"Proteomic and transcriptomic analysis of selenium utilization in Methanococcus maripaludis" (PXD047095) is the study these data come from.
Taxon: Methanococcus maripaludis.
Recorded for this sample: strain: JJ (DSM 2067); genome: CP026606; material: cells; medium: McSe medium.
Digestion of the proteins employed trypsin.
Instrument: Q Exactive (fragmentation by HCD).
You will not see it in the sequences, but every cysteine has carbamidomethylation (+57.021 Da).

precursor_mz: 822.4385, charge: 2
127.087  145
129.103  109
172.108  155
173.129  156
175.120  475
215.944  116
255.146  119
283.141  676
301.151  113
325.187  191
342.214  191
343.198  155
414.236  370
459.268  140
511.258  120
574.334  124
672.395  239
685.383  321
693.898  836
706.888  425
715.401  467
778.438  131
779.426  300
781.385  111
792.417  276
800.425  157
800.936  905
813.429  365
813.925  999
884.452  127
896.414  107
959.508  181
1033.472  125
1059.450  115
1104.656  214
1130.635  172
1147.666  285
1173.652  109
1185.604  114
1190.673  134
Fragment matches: no ion series assigned
Suggested sequence: no reliable match